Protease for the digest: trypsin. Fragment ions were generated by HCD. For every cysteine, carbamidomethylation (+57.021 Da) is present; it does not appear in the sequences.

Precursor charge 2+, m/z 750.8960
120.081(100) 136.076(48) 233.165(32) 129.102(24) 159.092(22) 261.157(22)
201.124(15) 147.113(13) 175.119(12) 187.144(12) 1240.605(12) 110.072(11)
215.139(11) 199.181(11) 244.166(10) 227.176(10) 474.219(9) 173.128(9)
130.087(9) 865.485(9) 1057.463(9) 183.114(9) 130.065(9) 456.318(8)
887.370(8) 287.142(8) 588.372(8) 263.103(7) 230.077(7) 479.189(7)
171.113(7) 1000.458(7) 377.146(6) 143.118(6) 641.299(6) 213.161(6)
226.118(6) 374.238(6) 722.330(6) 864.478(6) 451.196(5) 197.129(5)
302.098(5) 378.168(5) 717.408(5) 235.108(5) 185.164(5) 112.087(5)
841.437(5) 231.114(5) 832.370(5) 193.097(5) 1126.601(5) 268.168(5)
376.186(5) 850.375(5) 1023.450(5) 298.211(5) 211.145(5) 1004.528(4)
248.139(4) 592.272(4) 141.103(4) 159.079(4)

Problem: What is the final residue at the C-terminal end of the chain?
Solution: Lysine, K.

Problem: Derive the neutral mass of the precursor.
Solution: Using (m/z − 1.00728) × 2, the mass is 1499.777 Da.

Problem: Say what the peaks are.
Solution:
- F immonium, 120.08
- y1-H2O, 129.10
- y1-NH3, 130.09
- y1, 147.11
- a2, 233.17
- b2, 261.16
- y3, 374.24
- b3, 376.19
- internal FDN, 377.15
- y5, 588.37
- y6, 717.41
- y7, 864.48
- b10, 1240.61

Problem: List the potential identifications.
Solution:
* LFDNFFETLINK [90%]

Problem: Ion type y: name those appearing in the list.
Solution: y1, y3, y5, y6 and y7.

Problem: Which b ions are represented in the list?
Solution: b2, b3 and b10.

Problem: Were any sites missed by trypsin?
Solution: No.

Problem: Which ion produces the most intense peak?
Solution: m/z 120.081 is F immonium: the immonium ion of phenylalanine.